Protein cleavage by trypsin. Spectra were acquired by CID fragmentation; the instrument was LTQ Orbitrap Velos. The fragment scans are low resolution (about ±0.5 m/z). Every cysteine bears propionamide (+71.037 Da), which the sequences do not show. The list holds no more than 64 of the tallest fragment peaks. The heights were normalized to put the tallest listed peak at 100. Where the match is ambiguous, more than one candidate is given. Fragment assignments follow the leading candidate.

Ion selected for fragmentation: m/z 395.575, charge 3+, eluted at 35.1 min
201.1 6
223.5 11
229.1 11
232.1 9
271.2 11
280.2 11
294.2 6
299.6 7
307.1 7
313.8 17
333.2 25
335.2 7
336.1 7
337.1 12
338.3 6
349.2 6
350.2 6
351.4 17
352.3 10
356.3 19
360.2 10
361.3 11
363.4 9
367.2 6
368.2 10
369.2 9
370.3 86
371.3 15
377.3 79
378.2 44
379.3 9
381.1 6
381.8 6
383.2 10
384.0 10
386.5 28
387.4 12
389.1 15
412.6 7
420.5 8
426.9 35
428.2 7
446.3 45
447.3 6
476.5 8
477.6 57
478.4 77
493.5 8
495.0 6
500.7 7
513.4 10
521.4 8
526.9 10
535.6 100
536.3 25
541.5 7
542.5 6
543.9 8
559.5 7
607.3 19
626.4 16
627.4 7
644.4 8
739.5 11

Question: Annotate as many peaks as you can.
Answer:
y2	232.1
y5²⁺	280.2
b5²⁺	313.8
y3	333.2
y6²⁺	337.1
b6-H2O²⁺	361.3
b6²⁺ or a3	370.3
b7²⁺	426.9
y4-H2O	428.2
y4	446.3
y4 isotope	447.3
b8²⁺	477.6
b4	513.4
y5	559.5
b5	626.4
b5 isotope	627.4
b6	739.5

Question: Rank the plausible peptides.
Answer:
#1 LRQDLLLTGR | secure

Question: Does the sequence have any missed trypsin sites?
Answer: 1 left uncut: after R2.

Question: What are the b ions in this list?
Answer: b4, b5, b6, b7 and b8.

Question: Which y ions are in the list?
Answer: y2, y3, y4, y5 and y6.